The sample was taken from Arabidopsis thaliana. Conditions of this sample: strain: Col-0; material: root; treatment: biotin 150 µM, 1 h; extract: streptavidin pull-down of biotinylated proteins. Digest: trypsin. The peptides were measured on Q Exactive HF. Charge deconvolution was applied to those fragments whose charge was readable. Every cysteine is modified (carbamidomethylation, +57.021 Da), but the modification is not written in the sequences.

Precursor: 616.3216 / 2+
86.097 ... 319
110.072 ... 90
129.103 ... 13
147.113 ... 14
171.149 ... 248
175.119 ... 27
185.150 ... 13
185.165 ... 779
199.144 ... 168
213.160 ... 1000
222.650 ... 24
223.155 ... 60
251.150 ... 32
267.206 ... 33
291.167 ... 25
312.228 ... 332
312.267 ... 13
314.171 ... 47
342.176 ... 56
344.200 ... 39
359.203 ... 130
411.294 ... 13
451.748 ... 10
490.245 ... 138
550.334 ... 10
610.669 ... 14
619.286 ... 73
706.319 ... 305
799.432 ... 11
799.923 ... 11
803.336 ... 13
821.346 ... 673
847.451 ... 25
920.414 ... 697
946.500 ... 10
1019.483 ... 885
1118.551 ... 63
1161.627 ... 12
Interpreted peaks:
y1 +R: 175.119
y3 +PS: 359.203
y4 +M: 490.245
y5 +E: 619.286
y6 +S: 706.319
y7 +D: 821.346
y8 +V: 920.414
y9 +V: 1019.483
y10 +V: 1118.551
b2 +IV: 213.160
b3 +V: 312.228
b4 +V: 411.294
y3-NH3: 342.176
y7-H2O: 803.336
a2: 185.165
internal-VV-CO: 171.149
internal-VV: 199.144
internal-VVD: 314.171
imm L/I: 86.097
Best hit: IVVVDSEMPSR, probability 0.99
Theoretical neutral mass: 1230.6278 Da
Mass error: +0.7 ppm
Explained intensity: 93%
Bonds covered: 9 of 10
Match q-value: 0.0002
Measured neutral mass: 1230.629 Da
Residues whose order the peaks leave open: P9-S10